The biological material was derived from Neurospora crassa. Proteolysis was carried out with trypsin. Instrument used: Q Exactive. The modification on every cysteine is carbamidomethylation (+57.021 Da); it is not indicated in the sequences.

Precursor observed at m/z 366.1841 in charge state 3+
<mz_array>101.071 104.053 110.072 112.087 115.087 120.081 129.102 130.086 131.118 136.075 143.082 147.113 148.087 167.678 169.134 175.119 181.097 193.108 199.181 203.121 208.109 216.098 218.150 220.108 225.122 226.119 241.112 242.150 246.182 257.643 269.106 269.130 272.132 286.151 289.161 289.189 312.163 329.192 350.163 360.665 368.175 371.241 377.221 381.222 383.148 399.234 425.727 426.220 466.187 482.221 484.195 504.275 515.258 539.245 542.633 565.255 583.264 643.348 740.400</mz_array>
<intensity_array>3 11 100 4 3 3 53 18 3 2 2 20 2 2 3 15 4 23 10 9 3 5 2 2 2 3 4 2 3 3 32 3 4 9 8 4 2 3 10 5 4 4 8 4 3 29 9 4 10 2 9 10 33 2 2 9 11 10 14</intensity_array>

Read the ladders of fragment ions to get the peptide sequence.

At charge 3+, a precursor m/z of 366.1841 gives a neutral mass of 1095.530 Da.

Here is the y series, read from the C-terminus and starting from water plus a proton (19.018):
y1 147.113: +128.095 = K
y2 246.182: +99.069 = V
y3 377.221: +131.039 = M
MH+ - last y ion: 719.32 = unidentified residues

b series, read from the N-terminus, starting from a proton (1.007):
b2 269.106: +268.099 = a gap, perhaps H + M
b3 383.148: +114.042 = N
b4 484.195: +101.047 = T
b5 583.264: +99.069 = V

Across the two ladders, b 583.264 to the complement of y 377.221: 137.06 = H

From these steps alone: <gap 268.099>NTVHMVK.

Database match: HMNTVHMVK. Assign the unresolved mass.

- HM: calculated 268.099, observed 268.099
Its calculated mass is 1095.532 Da, and the precursor gives 1095.530.

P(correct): 99%
Peak annotations:
mz,ion
104.053,imm(M)
110.072,imm(H)
129.102,y1-H2O+
130.086,y1-NH3+
147.113,y1+
216.098,internal NT
241.112,a2+
246.182,y2+
257.643,y4++
269.106,b2+
360.665,b6++
368.175,internal VHM
377.221,y3+
383.148,b3+
466.187,b4-H2O+
484.195,b4+
565.255,b5-H2O+
583.264,b5+